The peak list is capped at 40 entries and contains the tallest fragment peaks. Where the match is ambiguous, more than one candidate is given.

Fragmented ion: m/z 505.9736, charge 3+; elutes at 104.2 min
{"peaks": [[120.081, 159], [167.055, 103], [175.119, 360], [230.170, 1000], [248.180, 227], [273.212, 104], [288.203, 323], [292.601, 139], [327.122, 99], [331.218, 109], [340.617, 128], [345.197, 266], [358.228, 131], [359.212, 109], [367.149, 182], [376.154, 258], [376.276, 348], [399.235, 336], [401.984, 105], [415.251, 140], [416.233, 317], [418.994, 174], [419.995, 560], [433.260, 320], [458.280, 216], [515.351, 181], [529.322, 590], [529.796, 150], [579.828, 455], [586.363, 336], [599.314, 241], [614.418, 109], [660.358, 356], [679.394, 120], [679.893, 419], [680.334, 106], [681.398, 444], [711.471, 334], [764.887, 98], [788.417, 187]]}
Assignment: (tmt)-DALMQPVRK(tmt)
Posterior probability: 99%
Competing matches: -
Molecular formula: C61[13C]8H120N16[15N]2O17S | Theoretical neutral mass: 1514.9009 Da | Mass error: -1.2 ppm | Intensity explained: 39% | Backbone bonds with an ion: 6 of 8 | Protein match: Vacuolar protein sorting-associated protein 4B (VPS4B, O75351) | Residues: 347-355 | Neutral mass: 1514.899 Da
Peak assignments: y1 +K(tmt) (376.276), y8²⁺ (586.363), b1 +(tmt)-D (345.197), b2 +A (416.233), b3 +L (529.322), b4 +M (660.358), b5 +Q (788.417), y2-NH3 (515.351), y3-NH3 (614.418), y4-NH3 (711.471), tag ion (230.170)

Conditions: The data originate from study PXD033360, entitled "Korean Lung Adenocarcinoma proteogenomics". This sample is of Homo sapiens origin. Experimental condition: material: lung tissue; clinical group: never-smoker lung adenocarcinoma without EGFR or ALK alteration; extract: tryptic peptides, high-pH reversed-phase fraction, global proteome; fraction: 10. Cleaved with trypsin. The instrument in this experiment was Q Exactive; ions were fragmented by HCD.